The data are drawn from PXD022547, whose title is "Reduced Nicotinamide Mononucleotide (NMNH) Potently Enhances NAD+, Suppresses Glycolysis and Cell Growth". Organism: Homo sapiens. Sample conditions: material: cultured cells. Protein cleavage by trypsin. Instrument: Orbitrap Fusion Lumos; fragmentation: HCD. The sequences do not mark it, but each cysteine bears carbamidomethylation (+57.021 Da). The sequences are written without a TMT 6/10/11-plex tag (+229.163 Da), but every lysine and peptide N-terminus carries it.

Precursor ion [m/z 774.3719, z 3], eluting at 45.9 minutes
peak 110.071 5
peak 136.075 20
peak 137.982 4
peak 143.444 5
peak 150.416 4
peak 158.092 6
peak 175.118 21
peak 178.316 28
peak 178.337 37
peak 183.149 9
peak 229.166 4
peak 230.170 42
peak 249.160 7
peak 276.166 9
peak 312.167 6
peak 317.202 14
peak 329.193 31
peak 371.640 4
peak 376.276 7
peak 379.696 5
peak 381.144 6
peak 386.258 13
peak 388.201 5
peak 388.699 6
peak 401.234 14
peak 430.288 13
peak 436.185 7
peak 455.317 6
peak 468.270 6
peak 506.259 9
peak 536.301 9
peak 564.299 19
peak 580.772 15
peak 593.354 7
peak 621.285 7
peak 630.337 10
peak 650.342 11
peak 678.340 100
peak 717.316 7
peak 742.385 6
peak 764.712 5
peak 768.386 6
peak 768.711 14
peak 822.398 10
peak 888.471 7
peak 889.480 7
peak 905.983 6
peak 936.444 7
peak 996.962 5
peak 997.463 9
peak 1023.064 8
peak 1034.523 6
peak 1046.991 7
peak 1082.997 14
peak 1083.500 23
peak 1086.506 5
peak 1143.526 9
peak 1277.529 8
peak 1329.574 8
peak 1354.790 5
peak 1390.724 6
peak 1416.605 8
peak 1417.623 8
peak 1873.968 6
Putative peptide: GGGYNPLSGEGGGACSWRPGR [0.90]
Chemical formula: C95[13C]4H150N31[15N]O31S
Backbone bonds with an ion: 7 of 20
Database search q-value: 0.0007
Protein match: Selenoprotein S (SELENOS, Q9BQE4)
Protein positions: 160-180
Protein's organism: Homo sapiens
Stretches of unproven order: G1-G3, P6-L7, S8-E10, G11-R18, P19-G20
Identified fragments: imm Y at 136.075, y1-NH3 at 158.092, y1 at 175.118, cleaved tag at 230.170, y3-NH3 at 312.167, y3 at 329.193, b3 at 401.234, y4-NH3 at 468.270, a4 at 536.301, b4 at 564.299, y11^2 at 580.772, a5 at 650.342, b5 at 678.340, y14^2 at 717.316, b7 at 888.471, b7+i at 889.480, b18^2 at 996.962, b18^2+i at 997.463, y13-NH3 at 1329.574, y14-NH3 at 1416.605